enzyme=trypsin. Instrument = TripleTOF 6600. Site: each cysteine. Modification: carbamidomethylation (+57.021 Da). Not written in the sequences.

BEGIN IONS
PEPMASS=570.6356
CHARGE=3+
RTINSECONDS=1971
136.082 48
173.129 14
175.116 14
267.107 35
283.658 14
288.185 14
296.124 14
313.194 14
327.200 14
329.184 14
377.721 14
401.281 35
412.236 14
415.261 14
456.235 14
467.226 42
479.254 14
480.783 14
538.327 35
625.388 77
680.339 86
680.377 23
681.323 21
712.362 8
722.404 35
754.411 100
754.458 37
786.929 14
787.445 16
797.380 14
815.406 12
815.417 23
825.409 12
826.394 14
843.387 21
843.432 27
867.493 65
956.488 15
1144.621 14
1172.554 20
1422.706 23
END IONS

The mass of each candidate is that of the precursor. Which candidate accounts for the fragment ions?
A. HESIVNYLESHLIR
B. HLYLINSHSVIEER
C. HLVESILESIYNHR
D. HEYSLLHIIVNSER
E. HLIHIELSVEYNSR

Answer: A (HESIVNYLESHLIR). Matched b and y ions: 17 for A, 5 for B, 4 for C, 4 for D and 2 for E.

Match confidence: high
Fragment annotation:
- 175.116: y1+
- 267.107: b2+
- 313.194: y5++
- 377.721: y6++
- 401.281: y3+
- 467.226: b4+
- 625.388: y5+
- 680.339: b6+
- 722.404: y12++
- 754.411: y6+
- 786.929: y13++
- 815.406: a7+
- 843.387: b7+
- 867.493: y7+
- 956.488: b8+
- 1144.621: y9+
- 1172.554: b10+
- 1422.706: b12+